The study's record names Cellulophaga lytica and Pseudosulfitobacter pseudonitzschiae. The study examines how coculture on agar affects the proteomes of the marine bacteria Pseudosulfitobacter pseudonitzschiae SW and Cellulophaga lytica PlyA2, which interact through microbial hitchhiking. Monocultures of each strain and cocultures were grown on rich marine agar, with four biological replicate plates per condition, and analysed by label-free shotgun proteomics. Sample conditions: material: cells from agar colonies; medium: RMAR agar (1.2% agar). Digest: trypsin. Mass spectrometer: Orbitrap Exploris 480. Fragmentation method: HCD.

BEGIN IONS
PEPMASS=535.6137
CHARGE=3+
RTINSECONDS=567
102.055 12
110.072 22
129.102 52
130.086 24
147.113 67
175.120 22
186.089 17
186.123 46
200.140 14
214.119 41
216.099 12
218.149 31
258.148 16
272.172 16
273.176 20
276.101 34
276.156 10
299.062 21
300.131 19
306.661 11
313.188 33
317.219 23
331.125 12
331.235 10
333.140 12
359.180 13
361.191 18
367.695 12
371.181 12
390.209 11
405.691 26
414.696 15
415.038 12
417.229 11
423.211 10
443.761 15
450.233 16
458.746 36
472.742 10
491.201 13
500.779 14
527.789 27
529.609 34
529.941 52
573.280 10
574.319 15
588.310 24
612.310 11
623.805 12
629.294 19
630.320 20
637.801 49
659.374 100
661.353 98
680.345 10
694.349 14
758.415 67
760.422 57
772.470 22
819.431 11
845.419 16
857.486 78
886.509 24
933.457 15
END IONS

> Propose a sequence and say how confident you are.
TRDKESQVSNELAK [0.99]

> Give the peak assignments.
Imm-E 102.055; y1-H2O 129.102; y1-NH3 130.086; y1 147.113; y2-H2O 200.140; y2 218.149; b5-H2O(2+) 306.661; internal SNE 331.125; y3 331.235; b6(2+) 359.180; b7-NH3(2+) 414.696; b7(2+) 423.211; b8(2+) 472.742; parent-H2O(3+) 529.609; parent-NH3(3+) 529.941; b10(2+) 573.280; y5 574.319; b5-H2O 612.310; b11-NH3(2+) 629.294; b5 630.320; b11(2+) 637.801; y6 661.353; b12(2+) 694.349; y7 760.422; b7 845.419
Further peaks fit a co-eluting peptide: NVVVAGQGGAAK/2 at m/z 535.80, with b2 214.119; b3 313.188; y7 588.310; y9 758.415; y10 857.486